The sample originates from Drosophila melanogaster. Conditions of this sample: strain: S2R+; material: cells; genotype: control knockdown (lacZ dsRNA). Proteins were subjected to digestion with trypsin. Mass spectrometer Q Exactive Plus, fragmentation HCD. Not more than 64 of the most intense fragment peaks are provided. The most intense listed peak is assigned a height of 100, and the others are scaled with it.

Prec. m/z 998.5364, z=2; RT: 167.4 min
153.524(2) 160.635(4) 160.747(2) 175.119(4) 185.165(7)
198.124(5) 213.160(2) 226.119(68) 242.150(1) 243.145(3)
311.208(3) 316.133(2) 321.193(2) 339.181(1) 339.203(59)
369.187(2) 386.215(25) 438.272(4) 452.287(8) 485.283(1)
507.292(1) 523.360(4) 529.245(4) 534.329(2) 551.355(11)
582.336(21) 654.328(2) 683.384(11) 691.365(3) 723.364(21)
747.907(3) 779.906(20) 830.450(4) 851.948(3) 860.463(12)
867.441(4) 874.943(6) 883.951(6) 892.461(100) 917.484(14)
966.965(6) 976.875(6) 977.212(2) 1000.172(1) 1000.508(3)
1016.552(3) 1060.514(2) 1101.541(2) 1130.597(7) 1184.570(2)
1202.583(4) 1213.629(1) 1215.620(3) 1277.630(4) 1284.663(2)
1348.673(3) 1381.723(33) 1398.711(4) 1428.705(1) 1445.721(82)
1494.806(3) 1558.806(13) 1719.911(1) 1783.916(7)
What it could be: {"LVPQLPAM[+15.9949]NVSFTPVPNR": "99%"}
Modifications: oxidation on M8 | Theoretical neutral mass: 1995.0612 Da | Precursor mass error: -1.5 ppm | Matched intensity: 89% | Cleavages seen: 14 of 17
Peak assignments: 175.119 [y1] | 386.215 [y3] | 485.283 [y4] | 582.336 [y5] | 683.384 [y6] | 830.450 [y7] | 917.484 [y8] | 1016.552 [y9] | 1130.597 [y10] | 1277.630 [y11] | 1348.673 [y12] | 1445.721 [y13] | 723.364 [y13 2+] | 1558.806 [y14] | 779.906 [y14 2+] | 1783.916 [y16] | 892.461 [y16 2+] | 213.160 [b2] | 438.272 [b4] | 551.355 [b5] | 369.187 [y3-NH3] | 1213.629 [y11-CH4SO] | 1284.663 [y12-CH4SO] | 1381.723 [y13-CH4SO] | 1428.705 [y13-NH3] | 691.365 [y13-CH4SO 2+] | 1494.806 [y14-CH4SO] | 747.907 [y14-CH4SO 2+] | 1719.911 [y16-CH4SO] | 860.463 [y16-CH4SO 2+] | 883.951 [y16-NH3 2+] | 534.329 [b5-NH3] | 185.165 [a2] | 523.360 [a5] | 198.124 [int. PQ-CO] | 226.119 [int. PQ] | 242.150 [int. QL] | 316.133 [int. PAM[+15.9949]] | 339.203 [int. PQL] | 507.292 [int. PQLPA] | 529.245 [int. PAM[+15.9949]NV] | 654.328 [int. PQLPAM[+15.9949]]